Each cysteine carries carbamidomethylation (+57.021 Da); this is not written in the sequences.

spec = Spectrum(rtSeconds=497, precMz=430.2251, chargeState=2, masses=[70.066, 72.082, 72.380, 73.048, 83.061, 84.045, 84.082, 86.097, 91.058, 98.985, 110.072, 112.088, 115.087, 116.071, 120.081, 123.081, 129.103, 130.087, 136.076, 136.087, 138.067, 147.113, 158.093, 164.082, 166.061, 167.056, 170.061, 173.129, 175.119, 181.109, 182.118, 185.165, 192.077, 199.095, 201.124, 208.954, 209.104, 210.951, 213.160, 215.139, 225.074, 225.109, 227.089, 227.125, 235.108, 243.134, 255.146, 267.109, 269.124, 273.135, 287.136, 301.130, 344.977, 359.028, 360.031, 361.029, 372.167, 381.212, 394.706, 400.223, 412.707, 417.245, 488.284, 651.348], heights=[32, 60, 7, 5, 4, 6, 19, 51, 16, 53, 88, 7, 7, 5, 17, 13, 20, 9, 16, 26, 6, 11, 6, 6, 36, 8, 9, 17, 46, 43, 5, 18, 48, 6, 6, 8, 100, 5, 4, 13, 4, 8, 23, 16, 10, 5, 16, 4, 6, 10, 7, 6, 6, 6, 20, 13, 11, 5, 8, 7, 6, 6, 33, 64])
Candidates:
  AHYALER 99%
Bond coverage: 5 of 6 | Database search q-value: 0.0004 | Taxon: Nitrospira moscoviensis | Neutral mass: 858.436 Da
Annotation:
175.119 → y1
417.245 → y3
488.284 → y4
651.348 → y5
394.706 → y6++
209.104 → b2
372.167 → b3
158.093 → y1-NH3
287.136 → y2-NH3
400.223 → y3-NH3
181.109 → a2
215.139 → int LE-CO
235.108 → int YA
243.134 → int LE
273.135 → int HY-CO
301.130 → int HY
84.045 → immonium E-H2O
86.097 → immonium L/I
110.072 → immonium H
112.088 → immonium R-NH3
136.076 → immonium Y

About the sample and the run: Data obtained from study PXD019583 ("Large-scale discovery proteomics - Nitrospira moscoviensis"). The sample was taken from Nitrospira moscoviensis. Recorded for this sample: strain: M-1; genome: NZ_CP011801.1; material: cells; medium: NOB mineral salts medium with nitrite; setting: membrane bioreactor, steady state; extract: membrane protein fraction (DDM solubilised). The protease here was trypsin. Note that the instrument was Q Exactive.